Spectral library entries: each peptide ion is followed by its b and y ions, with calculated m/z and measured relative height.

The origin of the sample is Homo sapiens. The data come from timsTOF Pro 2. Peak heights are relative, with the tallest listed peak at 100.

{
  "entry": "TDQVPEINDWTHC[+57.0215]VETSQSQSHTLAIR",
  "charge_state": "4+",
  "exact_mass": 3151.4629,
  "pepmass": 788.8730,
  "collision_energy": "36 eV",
  "masses": [345.14, 359.24, 444.21, 570.81, 573.37, 670.30, 710.43, 858.92, 925.52, 927.45, 977.97, 1012.55, 1140.61, 1185.55],
  "heights": [77, 60, 71, 100, 32, 91, 69, 98, 12, 83, 69, 37, 57, 90],
  "ann": ["b3", "y3", "b4", "y10++", "y5", "b6", "y6", "y15++", "y8", "y16++", "y17++", "y9", "y10", "y20++"]
}

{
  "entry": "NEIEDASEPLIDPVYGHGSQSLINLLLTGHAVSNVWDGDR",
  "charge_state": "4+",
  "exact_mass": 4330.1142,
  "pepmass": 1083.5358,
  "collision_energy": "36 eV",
  "masses": [357.18, 486.22, 601.25, 672.28, 759.32, 888.36, 1211.58, 1326.61],
  "heights": [81, 55, 87, 60, 42, 74, 44, 100],
  "ann": ["b3", "b4", "b5", "b6", "b7", "b8", "b11", "b12"]
}

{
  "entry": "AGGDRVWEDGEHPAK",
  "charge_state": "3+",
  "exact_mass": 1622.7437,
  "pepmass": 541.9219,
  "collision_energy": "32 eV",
  "masses": [315.20, 452.26, 457.22, 638.33, 703.81, 742.36, 753.35, 776.86, 882.40],
  "heights": [100, 53, 91, 10, 66, 14, 72, 70, 70],
  "ann": ["y3", "y4", "b5", "y6", "b13++", "b7", "y7", "y14++", "y8"]
}

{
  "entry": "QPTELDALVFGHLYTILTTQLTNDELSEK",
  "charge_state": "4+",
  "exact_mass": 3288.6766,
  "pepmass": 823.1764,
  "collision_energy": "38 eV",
  "masses": [363.19, 605.31, 711.37, 720.34, 834.38, 843.43, 935.43, 1048.52, 1176.57, 1277.62],
  "heights": [100, 35, 67, 28, 35, 60, 28, 33, 22, 37],
  "ann": ["y3", "y5", "b13++", "y6", "y7", "b15++", "y8", "y9", "y10", "y11"]
}

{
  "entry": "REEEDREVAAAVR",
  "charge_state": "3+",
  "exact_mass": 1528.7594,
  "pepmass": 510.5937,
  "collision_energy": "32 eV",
  "masses": [345.22, 408.19, 415.19, 416.26, 436.26, 472.71, 487.30, 493.77, 522.24, 544.24, 557.76, 558.29, 586.37, 593.28, 622.82, 628.80, 659.26, 678.33, 687.34, 715.41, 1185.55],
  "heights": [19, 33, 35, 22, 100, 51, 59, 27, 36, 30, 40, 43, 38, 83, 63, 46, 82, 55, 44, 31, 39],
  "ann": ["y3", "b6++", "b3", "y4", "y8++", "b7++", "y5", "y9++", "b8++", "b4", "b9++", "y10++", "y6", "b10++", "y11++", "b11++", "b5", "b12++", "y12++", "y7", "b10"]
}

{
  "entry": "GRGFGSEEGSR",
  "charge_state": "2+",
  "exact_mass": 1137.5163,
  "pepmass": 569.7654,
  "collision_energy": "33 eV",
  "masses": [448.22, 562.27, 664.29, 691.32, 721.31, 820.36, 868.38, 877.38, 925.40, 964.41],
  "heights": [36, 60, 52, 40, 100, 64, 29, 44, 62, 17],
  "ann": ["y4", "b6", "y6", "b7", "y7", "b8", "y8", "b9", "y9", "b10"]
}

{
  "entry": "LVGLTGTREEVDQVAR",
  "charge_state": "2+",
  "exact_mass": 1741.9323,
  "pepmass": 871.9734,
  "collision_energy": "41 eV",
  "masses": [473.28, 588.31, 816.42, 1056.57, 1270.66, 1568.83],
  "heights": [42, 100, 64, 56, 50, 76],
  "ann": ["y4", "y5", "y7", "b10", "b12", "b15"]
}

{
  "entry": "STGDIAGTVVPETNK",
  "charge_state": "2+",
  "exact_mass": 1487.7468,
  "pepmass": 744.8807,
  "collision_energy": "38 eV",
  "masses": [246.11, 361.14, 362.20, 474.22, 545.26, 588.30, 602.28, 687.37, 703.33, 786.44, 802.39, 887.48, 901.46, 944.50, 1015.54, 1243.65, 1300.67],
  "heights": [29, 24, 22, 11, 14, 100, 3, 27, 20, 14, 13, 12, 15, 9, 53, 10, 7],
  "ann": ["b3", "b4", "y3", "b5", "b6", "y5", "b7", "y6", "b8", "y7", "b9", "y8", "b10", "y9", "y10", "y12", "y13"]
}

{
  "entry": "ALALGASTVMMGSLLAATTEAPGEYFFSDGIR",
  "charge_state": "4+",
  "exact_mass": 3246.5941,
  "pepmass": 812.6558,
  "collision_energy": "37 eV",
  "masses": [175.12, 288.20, 369.25, 497.31, 547.28, 644.30, 694.35, 784.46, 841.42, 1046.54],
  "heights": [43, 100, 33, 63, 72, 99, 12, 84, 58, 49],
  "ann": ["y1", "y2", "b4", "b6", "y5", "y11++", "y6", "b9", "y7", "b11"]
}